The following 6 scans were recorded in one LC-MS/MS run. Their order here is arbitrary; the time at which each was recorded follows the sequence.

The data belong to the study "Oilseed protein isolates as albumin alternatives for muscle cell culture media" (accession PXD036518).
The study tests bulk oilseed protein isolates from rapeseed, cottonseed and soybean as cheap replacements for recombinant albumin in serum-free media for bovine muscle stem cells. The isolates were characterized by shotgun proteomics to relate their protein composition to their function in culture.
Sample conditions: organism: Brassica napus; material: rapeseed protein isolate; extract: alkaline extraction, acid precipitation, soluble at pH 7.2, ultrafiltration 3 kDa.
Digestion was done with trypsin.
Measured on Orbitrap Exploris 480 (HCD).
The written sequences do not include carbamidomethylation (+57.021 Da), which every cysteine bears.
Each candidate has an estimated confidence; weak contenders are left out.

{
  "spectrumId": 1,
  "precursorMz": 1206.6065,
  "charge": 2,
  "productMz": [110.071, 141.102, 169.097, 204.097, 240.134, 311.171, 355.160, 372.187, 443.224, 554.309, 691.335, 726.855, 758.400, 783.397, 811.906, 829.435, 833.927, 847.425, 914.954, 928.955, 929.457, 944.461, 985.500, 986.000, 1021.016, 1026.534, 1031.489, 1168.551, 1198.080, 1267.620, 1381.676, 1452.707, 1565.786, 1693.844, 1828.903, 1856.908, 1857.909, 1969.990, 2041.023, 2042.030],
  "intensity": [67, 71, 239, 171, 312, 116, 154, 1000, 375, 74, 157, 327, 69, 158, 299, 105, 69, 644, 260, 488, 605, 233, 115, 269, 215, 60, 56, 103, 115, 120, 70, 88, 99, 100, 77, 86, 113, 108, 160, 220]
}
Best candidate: IVGFHGFADSHVNALGAYIAPAAN
Confidence in the match: 99%
Lower-ranked matches: -
Fragment ions:
110.071	imm H
141.102	internal AP-CO
169.097	internal AP
204.097	y2+
240.134	internal APA
311.171	internal APAA
355.160	y4-NH3+
372.187	y4+
443.224	y5+
554.309	b5+
691.335	b13++
726.855	b14++
758.400	b7+
783.397	b15++
811.906	b16++
829.435	b8+
847.425	y9+
928.955	b18++
929.457	b18++ 13C
944.461	b9+
985.500	b19++
986.000	b19++ 13C
1021.016	b20++
1031.489	b10+
1168.551	b11+
1267.620	b12+
1452.707	b14+
1565.786	b15+
1693.844	b17+
1828.903	a18+
1856.908	b18+
1857.909	b18+ 13C
1969.990	b19+
2041.023	b20+
2042.030	b20+ 13C
Retention time: 57.5 min

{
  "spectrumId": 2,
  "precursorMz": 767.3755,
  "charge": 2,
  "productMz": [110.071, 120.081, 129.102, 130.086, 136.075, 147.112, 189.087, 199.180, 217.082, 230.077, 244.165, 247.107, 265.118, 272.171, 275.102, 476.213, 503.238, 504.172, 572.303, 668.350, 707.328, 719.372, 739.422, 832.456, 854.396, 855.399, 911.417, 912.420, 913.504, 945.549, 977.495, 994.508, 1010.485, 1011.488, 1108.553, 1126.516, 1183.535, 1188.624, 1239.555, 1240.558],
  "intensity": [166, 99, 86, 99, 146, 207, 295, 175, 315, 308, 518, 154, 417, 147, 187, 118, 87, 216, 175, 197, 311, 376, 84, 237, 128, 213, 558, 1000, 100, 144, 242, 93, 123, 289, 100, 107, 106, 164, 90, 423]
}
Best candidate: SEEGGELIFGGVDPK
Confidence in the match: 99%
Lower-ranked matches: -
Fragment ions:
120.081	imm F
129.102	y1-H2O+
130.086	y1-NH3+
147.112	y1+
189.087	a2+
217.082	b2+
244.165	y2+
572.303	y6+
719.372	y7+
832.456	y8+
1188.624	y12+
Another precursor seems to contribute: EYGGDVGFGFCAPR (2+), giving y2+ 272.171, y4+ 503.238, y6+ 707.328, y7+ 854.396, y8+ 911.417, y9+ 1010.485, y12+ 1239.555
Retention time: 51.6 min

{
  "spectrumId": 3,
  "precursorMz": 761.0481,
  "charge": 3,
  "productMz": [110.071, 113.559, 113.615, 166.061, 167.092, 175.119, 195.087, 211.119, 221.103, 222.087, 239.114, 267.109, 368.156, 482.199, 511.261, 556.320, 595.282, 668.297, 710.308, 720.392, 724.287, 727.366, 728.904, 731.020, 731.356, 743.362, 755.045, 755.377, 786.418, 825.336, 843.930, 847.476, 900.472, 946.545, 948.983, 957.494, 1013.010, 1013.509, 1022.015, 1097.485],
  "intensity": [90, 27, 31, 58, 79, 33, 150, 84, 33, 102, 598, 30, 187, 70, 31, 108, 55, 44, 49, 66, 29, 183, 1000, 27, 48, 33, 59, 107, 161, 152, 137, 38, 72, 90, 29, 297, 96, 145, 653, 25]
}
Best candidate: THENIDDPARADVYKPNLGR
Confidence in the match: 99%
Lower-ranked matches: -
Fragment ions:
110.071	imm H
175.119	y1+
211.119	a2+
221.103	b2-H2O+
239.114	b2+
267.109	internal HE
368.156	b3+
482.199	b4+
511.261	internal PARAD
556.320	y5+
595.282	b5+
668.297	b12++
710.308	b6+
720.392	y13-NH3++
727.366	y19+++
728.904	y13++
755.045	p-H2O+++
755.377	p-NH3+++
786.418	y14++
825.336	b7+
843.930	y15++
847.476	y7+
900.472	y16++
946.545	y8+
948.983	y17-NH3++
957.494	y17++
1013.010	y18-H2O++
1013.509	y18-NH3++
1022.015	y18++
Retention time: 36.1 min

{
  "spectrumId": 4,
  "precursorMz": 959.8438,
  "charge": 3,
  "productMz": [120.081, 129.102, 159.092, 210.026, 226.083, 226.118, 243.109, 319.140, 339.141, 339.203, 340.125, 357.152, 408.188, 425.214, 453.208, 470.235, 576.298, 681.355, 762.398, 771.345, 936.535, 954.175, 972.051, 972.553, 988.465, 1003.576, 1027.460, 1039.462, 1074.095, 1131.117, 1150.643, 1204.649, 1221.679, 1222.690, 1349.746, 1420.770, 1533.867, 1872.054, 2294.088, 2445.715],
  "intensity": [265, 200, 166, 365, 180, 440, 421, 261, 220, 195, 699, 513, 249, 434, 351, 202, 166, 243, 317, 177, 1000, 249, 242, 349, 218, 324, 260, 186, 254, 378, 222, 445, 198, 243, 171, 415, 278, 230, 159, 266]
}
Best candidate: QNNIFNGFAPQILAQAFKISVETAQK
Confidence in the match: 99%
Lower-ranked matches: -
Fragment ions:
120.081	imm F
129.102	y1-H2O+
226.083	b2-NH3+
226.118	internal PQ
243.109	b2+
319.140	internal FNG
339.141	b3-H2O+
339.203	internal PQI
340.125	b3-NH3+
357.152	b3+
453.208	b4-NH3+
470.235	b4+
576.298	y5+
762.398	y7+
771.345	b7-NH3+
936.535	y17++
954.175	p-NH3+++
972.051	y18++
972.553	y18++ 13C
988.465	b9-H2O+
1003.576	y9+
1074.095	y20++
1131.117	y21++
1150.643	y10+
1204.649	y22++
1221.679	y11+
1222.690	y11+ 13C
1349.746	y12+
1420.770	y13+
1533.867	y14+
1872.054	y17+
Retention time: 67.1 min

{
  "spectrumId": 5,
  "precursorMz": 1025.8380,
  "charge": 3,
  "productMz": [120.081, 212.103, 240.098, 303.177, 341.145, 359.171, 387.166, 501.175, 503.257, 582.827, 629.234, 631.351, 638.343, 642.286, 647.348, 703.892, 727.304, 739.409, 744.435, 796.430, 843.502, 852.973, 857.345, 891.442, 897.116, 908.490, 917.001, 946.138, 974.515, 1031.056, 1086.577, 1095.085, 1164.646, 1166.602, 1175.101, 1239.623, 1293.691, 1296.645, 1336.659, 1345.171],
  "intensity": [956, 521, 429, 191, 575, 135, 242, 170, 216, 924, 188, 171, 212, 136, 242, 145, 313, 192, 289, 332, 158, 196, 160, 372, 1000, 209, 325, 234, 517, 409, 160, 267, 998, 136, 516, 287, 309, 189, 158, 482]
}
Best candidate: [Gln->pyro-Glu]-QQFPNECQLDQLNALEPSHVLKAEAGR
Confidence in the match: 99%
Lower-ranked matches: -
Fragment ions:
120.081	imm F
212.103	a2+
240.098	b2+
303.177	y3+
341.145	internal PNE
359.171	a3+
387.166	b3+
501.175	internal PNEC
503.257	y5+
582.827	y11++
629.234	internal PNECQ
631.351	y6+
638.343	y12-H2O++
647.348	y12++
703.892	y13++
727.304	b6+
739.409	y14++
744.435	y7+
796.430	y15++
843.502	y8+
852.973	y16++
897.116	y24+++
908.490	y17-NH3++
917.001	y17++
946.138	y25+++
974.515	y18++
1031.056	y19++
1086.577	y20-NH3++
1095.085	y20++
1164.646	y11+
1175.101	y21++
1239.623	y22++
1293.691	y12+
1296.645	y23++
1336.659	y24-NH3++
1345.171	y24++
Retention time: 57.2 min

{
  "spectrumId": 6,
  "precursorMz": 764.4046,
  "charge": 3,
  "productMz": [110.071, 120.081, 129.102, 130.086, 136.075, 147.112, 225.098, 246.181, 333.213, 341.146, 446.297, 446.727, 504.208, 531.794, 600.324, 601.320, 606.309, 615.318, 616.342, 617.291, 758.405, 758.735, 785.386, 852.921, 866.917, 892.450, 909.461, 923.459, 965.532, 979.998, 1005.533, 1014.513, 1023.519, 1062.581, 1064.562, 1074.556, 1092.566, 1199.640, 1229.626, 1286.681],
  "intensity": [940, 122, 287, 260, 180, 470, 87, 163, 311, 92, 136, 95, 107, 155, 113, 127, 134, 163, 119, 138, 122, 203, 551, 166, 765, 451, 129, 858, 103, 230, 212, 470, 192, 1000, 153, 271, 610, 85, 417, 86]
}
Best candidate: RSTIGTFEISHPNEYLISVK
Confidence in the match: 99%
Lower-ranked matches: -
Fragment ions:
110.071	imm H
120.081	imm F
129.102	y1-H2O+
130.086	y1-NH3+
136.075	imm Y
147.112	y1+
225.098	internal SH
246.181	y2+
333.213	y3+
341.146	internal PNE
446.297	y4+
446.727	b8++
504.208	internal PNEY
531.794	y9++
600.324	y10++
606.309	b11-H2O++
615.318	b11++
616.342	b6+
617.291	internal PNEYL
758.405	p-H2O+++
758.735	p-NH3+++
785.386	b14++
866.917	b15++
892.450	b8+
923.459	b16++
965.532	y8+
979.998	b17++
1005.533	b9+
1014.513	b18-H2O++
1023.519	b18++
1062.581	y9+
1074.556	b10-H2O+
1092.566	b10+
1199.640	y10+
1229.626	b11+
1286.681	y11+
Retention time: 47.6 min